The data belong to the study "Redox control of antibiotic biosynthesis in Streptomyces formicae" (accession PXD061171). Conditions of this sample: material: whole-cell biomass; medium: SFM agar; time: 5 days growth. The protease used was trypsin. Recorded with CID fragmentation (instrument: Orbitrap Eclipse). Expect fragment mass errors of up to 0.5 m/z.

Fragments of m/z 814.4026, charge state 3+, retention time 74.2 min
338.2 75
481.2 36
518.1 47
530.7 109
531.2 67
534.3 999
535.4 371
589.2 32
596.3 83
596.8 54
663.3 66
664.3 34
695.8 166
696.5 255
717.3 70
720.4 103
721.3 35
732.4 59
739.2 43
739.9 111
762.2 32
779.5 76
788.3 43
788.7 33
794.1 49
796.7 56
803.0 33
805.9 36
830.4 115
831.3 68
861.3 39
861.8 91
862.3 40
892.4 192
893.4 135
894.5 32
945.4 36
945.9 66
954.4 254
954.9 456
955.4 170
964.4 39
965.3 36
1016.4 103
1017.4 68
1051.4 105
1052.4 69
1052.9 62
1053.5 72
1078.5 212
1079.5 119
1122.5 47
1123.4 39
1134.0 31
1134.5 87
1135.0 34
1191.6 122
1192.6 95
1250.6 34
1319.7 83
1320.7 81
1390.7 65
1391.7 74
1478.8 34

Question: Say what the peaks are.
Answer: {"338.2": "y2", "534.3": "y4", "535.4": "y4 isotope", "596.3": "b9++", "663.3": "y5", "664.3": "y5 isotope", "695.8": "b11++", "720.4": "y6", "721.3": "y6 isotope", "739.9": "b12++", "779.5": "b5", "861.8": "b14++", "892.4": "b6", "893.4": "b6 isotope", "945.4": "b16-H2O++", "954.9": "b16++", "964.4": "y8", "1051.4": "y9", "1078.5": "b8", "1079.5": "b8 isotope", "1122.5": "y10", "1123.4": "y10 isotope", "1134.5": "b19++", "1191.6": "b9", "1192.6": "b9 isotope", "1250.6": "y11", "1319.7": "b10", "1320.7": "b10 isotope", "1390.7": "b11"}

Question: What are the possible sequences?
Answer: [TMTpro]-DAGC[Carbamidomethyl]AISVLQASDEGEPVYR
ID confidence: 99%

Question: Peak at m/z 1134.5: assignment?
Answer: The peak at m/z 1134.5 comes from b19++, that is, the first 19 residues (DAGCAISVLQASDEGEPVY), charge 2+.

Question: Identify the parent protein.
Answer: Protein export cytoplasm protein SecA ATPase RNA helicase (KY5_6428c, A0A291QIW2), residues 232 to 251.